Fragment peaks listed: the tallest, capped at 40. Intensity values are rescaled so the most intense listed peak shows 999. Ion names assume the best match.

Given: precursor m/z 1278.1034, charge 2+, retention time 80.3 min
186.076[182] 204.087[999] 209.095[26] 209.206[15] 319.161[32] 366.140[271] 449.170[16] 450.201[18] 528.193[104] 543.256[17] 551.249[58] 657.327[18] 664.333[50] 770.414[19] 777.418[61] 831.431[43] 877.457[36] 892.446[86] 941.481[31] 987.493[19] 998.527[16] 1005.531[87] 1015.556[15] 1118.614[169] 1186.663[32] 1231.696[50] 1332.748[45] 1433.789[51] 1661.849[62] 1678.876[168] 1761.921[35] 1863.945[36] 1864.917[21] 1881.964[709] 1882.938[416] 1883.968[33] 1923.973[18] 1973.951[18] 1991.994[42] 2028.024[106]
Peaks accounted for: 319.161: y3 +GDK, 450.201: y4 +M, 551.249: y5 +T, 664.333: y6 +I, 777.418: y7 +I, 892.446: y8 +D, 1005.531: y9 +L, 1118.614: y10 +L, 1231.696: y11 +I, 1332.748: y12 +T, 1433.789: y13 +T, 1015.556: b9, 543.256: b5-H2O, 657.327: b6-NH3, 770.414: b7-NH3, 998.527: b9-NH3, 186.076: HexNAc-H2O, 204.087: HexNAc, 366.140: HexHexNAc, 528.193: Hex2HexNAc, 941.481: Y1^2, 1678.876: Y0, 1881.964: Y1, 2028.024: Y1+Fuc
First choice: MN[+876.3223]TTILLDIITMGDK
Confidence in the match: high, 90%
PTMs: an N-glycan of composition HexNAc2Hex2Fuc1 on N2 | Molecular formula: C106H183N19O48S2 | Monoisotopic mass: 2554.1904 Da | Error: +0.7 ppm | Intensity explained: 79% | Cleavages seen: 11 of 14 | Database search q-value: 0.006 | From protein: Uncharacterized protein (PSYICH_LOCUS2983, A0A9P0CMK9) | Taxon: Psylliodes chrysocephalus | Neutral mass: 2554.192 Da

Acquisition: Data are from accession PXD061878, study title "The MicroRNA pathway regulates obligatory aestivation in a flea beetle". Sample origin: Psylliodes chrysocephalus. Sample details: material: whole body, adult females (pool of 4). The protease here was trypsin. MS/MS on Q Exactive, fragmentation by HCD.